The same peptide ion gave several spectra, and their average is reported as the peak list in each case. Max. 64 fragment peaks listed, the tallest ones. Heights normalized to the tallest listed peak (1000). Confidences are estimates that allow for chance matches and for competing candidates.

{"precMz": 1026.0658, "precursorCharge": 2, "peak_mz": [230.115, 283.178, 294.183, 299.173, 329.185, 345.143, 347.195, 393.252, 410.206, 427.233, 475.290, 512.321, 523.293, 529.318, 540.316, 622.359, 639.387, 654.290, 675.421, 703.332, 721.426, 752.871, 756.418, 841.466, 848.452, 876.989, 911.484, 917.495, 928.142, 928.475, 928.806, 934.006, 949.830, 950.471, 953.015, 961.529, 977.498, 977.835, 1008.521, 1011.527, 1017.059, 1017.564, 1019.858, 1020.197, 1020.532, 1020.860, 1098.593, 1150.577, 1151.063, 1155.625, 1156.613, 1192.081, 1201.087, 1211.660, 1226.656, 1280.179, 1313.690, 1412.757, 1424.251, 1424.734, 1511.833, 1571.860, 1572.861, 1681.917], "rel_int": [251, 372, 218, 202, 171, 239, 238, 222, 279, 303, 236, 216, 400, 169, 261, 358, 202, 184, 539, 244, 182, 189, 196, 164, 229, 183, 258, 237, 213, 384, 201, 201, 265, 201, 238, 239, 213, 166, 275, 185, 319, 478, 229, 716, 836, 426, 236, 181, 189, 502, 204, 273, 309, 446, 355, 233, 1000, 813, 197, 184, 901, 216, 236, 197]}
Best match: LANAGIVVSAGHSNATLKEAK
ID confidence: very high, 99%
Other possibilities: none in contention
Intensity explained: 49%
Backbone bonds with an ion: 15 of 20
Protein's organism: Escherichia coli
Order not fixed by the main ion series: L1-A2, S13-L17
Fragment annotation: y3 = 347.195 | y4 = 475.290 | y9 = 961.529 | y10 = 1098.593 | y11 = 1155.625 | y12 = 1226.656 | y13 = 1313.690 | y14 = 1412.757 | y15 = 1511.833 | y15^2 = 756.418 | y17 = 1681.917 | y17^2 = 841.466 | y18^2 = 876.989 | y19^2 = 934.006 | b3 = 299.173 | b5 = 427.233 | b6 = 540.316 | b7 = 639.387 | b19^2 = 917.495 | b20^2 = 953.015 | y3-H2O = 329.185 | b5-NH3 = 410.206 | b6-NH3 = 523.293 | b7-NH3 = 622.359 | b8-NH3 = 721.426 | a6 = 512.321 | prec-H2O^2 = 1017.059 | prec-NH3^2 = 1017.564 | y11 isotope = 1156.613

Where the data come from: Sample organism: Escherichia coli. Which fragmentation method? HCD.